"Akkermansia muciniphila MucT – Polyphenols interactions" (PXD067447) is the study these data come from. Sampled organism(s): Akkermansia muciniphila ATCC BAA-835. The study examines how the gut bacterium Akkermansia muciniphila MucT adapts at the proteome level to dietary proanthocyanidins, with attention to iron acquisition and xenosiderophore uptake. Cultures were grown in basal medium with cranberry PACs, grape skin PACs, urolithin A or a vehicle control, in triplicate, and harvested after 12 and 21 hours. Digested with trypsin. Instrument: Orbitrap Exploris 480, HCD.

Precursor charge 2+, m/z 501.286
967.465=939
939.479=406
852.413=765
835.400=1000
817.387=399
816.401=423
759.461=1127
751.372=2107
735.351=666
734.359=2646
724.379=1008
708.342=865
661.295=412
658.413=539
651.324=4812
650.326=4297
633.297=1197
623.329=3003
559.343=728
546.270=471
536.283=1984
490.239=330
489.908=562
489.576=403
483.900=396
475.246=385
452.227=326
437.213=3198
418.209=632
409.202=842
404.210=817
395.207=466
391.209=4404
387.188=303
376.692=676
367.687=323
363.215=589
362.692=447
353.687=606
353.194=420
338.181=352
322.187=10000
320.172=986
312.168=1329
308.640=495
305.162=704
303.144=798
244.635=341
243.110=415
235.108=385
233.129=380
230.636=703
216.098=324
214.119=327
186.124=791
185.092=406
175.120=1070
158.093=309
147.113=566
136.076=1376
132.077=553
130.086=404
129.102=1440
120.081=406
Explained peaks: {"129.102": "y1-H2O", "130.086": "y1-NH3", "147.113": "y1", "243.110": "b2", "559.343": "y5", "658.413": "y6", "759.461": "y7"}
Peptide candidates:
* NQTVADIIK: 0.90
Modified residues: none
Theoretical neutral mass: 1000.5553 Da
Matched intensity: 7%
Bond coverage: 4 of 8
Protein: Uncharacterized protein (Amuc_1230, B2URH0)
Organism: Akkermansia muciniphila
Measured neutral mass: 1000.557 Da
Order not shown by the fragments: N1-Q2, A5-I8
Likely interfering peptide: YRAPYTTNVDFR (3+), giving y1 175.120, b2 320.172, y2 322.187, b3 391.209, y3 437.213, y4 536.283, y5 650.326, b5 651.324, y6 751.372, b8 967.465